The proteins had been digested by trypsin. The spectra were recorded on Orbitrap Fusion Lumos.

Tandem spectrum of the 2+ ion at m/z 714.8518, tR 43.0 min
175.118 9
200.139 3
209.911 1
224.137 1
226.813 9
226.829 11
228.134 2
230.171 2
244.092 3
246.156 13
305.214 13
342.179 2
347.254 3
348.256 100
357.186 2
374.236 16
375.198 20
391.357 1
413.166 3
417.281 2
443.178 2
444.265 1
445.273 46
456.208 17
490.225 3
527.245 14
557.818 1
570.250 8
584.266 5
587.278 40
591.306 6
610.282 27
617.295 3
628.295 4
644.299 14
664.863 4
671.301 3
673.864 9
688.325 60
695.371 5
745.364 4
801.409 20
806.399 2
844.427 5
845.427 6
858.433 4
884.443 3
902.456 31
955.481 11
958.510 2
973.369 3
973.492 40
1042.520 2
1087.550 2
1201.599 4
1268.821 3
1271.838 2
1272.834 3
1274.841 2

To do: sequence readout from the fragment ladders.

The precursor ion (m/z 714.8518, charge 2+) has a neutral mass of 1427.689 Da.

y ladder from the C-terminus, baseline water + proton = 19.018:
y1 175.118: +156.100 = R
y2 246.156: +71.038 = A
y3 375.198: +129.042 = E
y4 490.225: +115.027 = D
y5 587.278: +97.053 = P
y6 688.325: +101.047 = T
y7 801.409: +113.084 = L/I
y8 902.456: +101.047 = T
y9 973.492: +71.036 = A
The whole peptide (MH+) lies 455.20 above the last y ion, matching C(+47.98) with the terminal +304.21

b ladder, read from the N-terminal end, beginning with a proton (1.007):
b1 456.208: +455.201 = C(+47.98) with the terminal +304.21
b2 527.245: +71.037 = A
b3 628.295: +101.050 = T

This spectrum was matched to [TMTpro]-C[Trioxidation]ATITPDEAR, which has a computed mass of 1427.689 Da. The ladders do not distinguish L from I.

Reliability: fairly confident, 90%
Interpreted peaks: y1 175.118, y2 246.156, cleaved tag 305.214, y3-H2O 357.186, y3 375.198, int. PDEA 413.166, int. TPDE 443.178, b1 456.208, y4 490.225, b2 527.245, y5-NH3 570.250, y5 587.278, b3-H2O 610.282, b3 628.295, y6-NH3 671.301, y6 688.325, y7 801.409, y8-H2O 884.443, y8 902.456, y9-H2O 955.481, y9 973.492